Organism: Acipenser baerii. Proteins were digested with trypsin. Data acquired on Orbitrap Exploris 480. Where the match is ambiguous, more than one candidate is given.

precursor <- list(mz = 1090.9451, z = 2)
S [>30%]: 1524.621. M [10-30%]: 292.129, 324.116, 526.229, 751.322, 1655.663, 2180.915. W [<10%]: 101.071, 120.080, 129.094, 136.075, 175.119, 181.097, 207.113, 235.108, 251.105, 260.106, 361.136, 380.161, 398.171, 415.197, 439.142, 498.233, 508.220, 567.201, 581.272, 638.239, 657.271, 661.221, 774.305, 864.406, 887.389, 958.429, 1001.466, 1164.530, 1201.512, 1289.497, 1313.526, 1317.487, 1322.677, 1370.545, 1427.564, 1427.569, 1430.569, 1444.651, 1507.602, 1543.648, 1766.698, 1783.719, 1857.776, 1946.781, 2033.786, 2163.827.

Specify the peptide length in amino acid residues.
Residue count: 18.

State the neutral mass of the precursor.
Take the m/z, subtract 1.00728, multiply what remains by 2, and you get 2179.876 Da.

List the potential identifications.
FSYQMPGGC[+45.9877]YHILAQDC[+45.9877]R (confidence 0.99)

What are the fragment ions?
101.071: imm(Q), 120.080: imm(F), 136.075: imm(Y), 175.119: y(1), 207.113: a(2), 235.108: b(2), 260.106: int. QM, 292.129: int. YQ, 324.116: y(2), 380.161: b(3)-H2O, 398.171: b(3), 439.142: y(3), 498.233: a(4), 508.220: b(4)-H2O, 526.229: b(4), 567.201: y(4), 638.239: y(5), 657.271: b(5), 661.221: int. PGGC[+45.9877]YH, 751.322: y(6), 864.406: y(7), 1001.466: y(8), 1164.530: y(9), 1289.497: a(11), 1313.526: y(10), 1317.487: b(11), 1370.545: y(11), 1427.569: y(12), 1430.569: b(12), 1507.602: y(13)-NH3, 1524.621: y(13), 1543.648: b(13), 1655.663: y(14), 1766.698: y(15)-NH3, 1783.719: y(15), 1857.776: b(16), 1946.781: y(16)